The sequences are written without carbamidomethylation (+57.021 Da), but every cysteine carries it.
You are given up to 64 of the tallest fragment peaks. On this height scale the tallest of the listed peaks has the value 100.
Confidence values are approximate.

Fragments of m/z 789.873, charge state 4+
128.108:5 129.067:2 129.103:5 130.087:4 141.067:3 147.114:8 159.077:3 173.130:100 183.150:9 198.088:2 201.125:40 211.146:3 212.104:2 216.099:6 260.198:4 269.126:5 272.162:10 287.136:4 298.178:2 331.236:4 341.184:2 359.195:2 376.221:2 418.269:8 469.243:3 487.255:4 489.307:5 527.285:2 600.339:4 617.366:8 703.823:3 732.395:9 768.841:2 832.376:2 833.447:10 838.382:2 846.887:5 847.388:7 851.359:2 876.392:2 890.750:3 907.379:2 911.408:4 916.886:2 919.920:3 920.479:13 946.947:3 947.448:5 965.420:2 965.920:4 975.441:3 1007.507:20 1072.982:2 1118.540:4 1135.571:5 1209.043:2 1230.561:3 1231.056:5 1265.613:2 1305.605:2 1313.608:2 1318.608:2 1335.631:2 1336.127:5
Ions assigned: 147.114 y1 +K; 260.198 y2 +I; 331.236 y3 +A; 418.269 y4 +S; 489.307 y5 +A; 617.366 y6 +Q; 732.395 y7 +D; 833.447 y8 +T; 920.479 y9 +S; 1007.507 y10 +S; 1135.571 y11 +Q; 965.420 y18²⁺; 1230.561 y23²⁺; 1335.631 y25²⁺ +PI; 201.125 b2 +TV; 272.162 b3 +A; 359.195 b4 +S; 487.255 b5 +Q; 129.103 y1-H2O; 130.087 y1-NH3; 600.339 y6-NH3; 1118.540 y11-NH3; 907.379 y17-NH3²⁺; 341.184 b4-H2O; 469.243 b5-H2O; 173.130 a2; 141.067 internal AS-H2O; 159.077 internal AS; 183.150 internal PI-CO; 198.088 internal SQ-H2O; 211.146 internal PI; 216.099 internal SQ; 269.126 internal ASQ-H2O; 287.136 internal ASQ; 298.178 internal PIS; 527.285 internal PISTQ; 965.920 y18²⁺ isotope; 1231.056 y23²⁺ isotope; 1336.127 y25²⁺ isotope
Best match: TVASQPISTQTLVEGENDEQSSTDQASAIK with a sodium ion in place of a proton (+21.982 Da) (unlocalised) [90%]
Observed mass: 3155.463 Da

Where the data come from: The digesting enzyme was trypsin. The fragmentation method was HCD, and the measurements were made on Orbitrap Exploris 480.